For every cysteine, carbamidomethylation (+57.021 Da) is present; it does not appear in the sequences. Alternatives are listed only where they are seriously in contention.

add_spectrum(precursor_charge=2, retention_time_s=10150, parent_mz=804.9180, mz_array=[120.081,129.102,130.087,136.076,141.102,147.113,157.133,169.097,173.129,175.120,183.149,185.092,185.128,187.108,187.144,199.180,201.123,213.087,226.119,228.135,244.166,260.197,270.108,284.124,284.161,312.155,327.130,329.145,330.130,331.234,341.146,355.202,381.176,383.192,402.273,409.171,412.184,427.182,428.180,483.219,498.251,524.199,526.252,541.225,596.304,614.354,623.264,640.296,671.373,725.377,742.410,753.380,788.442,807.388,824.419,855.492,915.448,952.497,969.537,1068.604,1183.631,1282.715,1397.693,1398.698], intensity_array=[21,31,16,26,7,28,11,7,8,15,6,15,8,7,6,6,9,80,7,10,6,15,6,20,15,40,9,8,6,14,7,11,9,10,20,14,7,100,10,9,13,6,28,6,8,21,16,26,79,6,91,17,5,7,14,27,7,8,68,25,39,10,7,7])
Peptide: [+43.0058]-APDVDVNIAGPDAALK, probability 99%
Mods: carbamylation on the N-terminus
Formula: C69H113N19O25
Calculated monoisotopic mass: 1607.8155 Da
Error: +3.7 ppm
Protein: Neuroblast differentiation-associated protein AHNAK (AHNAK, Q09666)
Residues: 5057-5072
Observed mass: 1607.821 Da
What each peak is: 129.10 is y1-H2O, 130.09 is y1-NH3, 147.11 is y1, 157.13 is internal-IA-CO, 185.09 is internal-PD-CO, 185.13 is internal-IA, 213.09 is internal-PD, 226.12 is internal-AGP, 228.14 is internal-NI, 260.20 is y2, 270.11 is internal-GPD, 284.12 is internal-PDA, 312.16 is internal-PDV, 327.13 is b3, 329.15 is internal-DVN, 330.13 is internal-DVD, 331.23 is y3, 341.15 is internal-AGPD, 402.27 is y4, 427.18 is internal-PDVD, 526.25 is internal-PDVDV, 541.23 is b5, 614.35 is y6, 640.30 is b6, 671.37 is y7, 725.38 is y8-NH3, 742.41 is y8, 855.49 is y9, 969.54 is y10, 1068.60 is y11, 1183.63 is y12

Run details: Source species: Homo sapiens. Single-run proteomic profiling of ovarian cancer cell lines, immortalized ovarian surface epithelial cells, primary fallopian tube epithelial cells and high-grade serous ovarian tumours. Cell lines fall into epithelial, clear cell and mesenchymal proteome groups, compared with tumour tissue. Sample conditions: material: cell line; strain: JHOS2. The peptides result from digestion with trypsin. The experiment used HCD for fragmentation.